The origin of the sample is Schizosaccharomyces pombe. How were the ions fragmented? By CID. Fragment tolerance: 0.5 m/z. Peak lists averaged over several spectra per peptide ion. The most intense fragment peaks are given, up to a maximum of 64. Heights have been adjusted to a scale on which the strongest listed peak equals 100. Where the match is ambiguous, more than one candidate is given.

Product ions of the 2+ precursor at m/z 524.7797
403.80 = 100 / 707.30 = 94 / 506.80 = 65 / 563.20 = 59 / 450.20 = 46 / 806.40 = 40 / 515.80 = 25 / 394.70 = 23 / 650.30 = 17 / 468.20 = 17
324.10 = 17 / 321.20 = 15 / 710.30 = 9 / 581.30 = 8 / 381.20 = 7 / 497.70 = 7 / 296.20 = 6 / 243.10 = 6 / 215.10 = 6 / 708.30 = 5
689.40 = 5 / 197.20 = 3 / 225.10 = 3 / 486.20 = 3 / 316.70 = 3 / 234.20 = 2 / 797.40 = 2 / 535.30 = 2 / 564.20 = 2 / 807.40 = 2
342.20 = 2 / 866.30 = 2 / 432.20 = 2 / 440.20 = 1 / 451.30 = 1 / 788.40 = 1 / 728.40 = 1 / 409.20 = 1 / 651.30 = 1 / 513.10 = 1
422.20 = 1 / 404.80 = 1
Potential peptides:
#1 EIVGSIESSK (99%)
Monoisotopic mass: 1047.5448 Da | Cleavages seen: 7 of 9 | Order not shown by the fragments: E1-I2, S9-K10
Marked peaks: 234.20 = y2, 321.20 = y3, 450.20 = y4, 563.20 = y5, 650.30 = y6, 707.30 = y7, 806.40 = y8, 403.80 = y8²⁺, 243.10 = b2, 342.20 = b3, 486.20 = b5, 728.40 = b7, 316.70 = y6-H2O²⁺, 689.40 = y7-H2O, 394.70 = y8-H2O²⁺, 225.10 = b2-H2O, 324.10 = b3-H2O, 381.20 = b4-H2O, 468.20 = b5-H2O, 581.30 = b6-H2O, 710.30 = b7-H2O, 797.40 = b8-H2O, 215.10 = a2, 515.80 = prec-H2O²⁺, 451.30 = y4 13C, 564.20 = y5 13C, 651.30 = y6 13C, 708.30 = y7 13C, 807.40 = y8 13C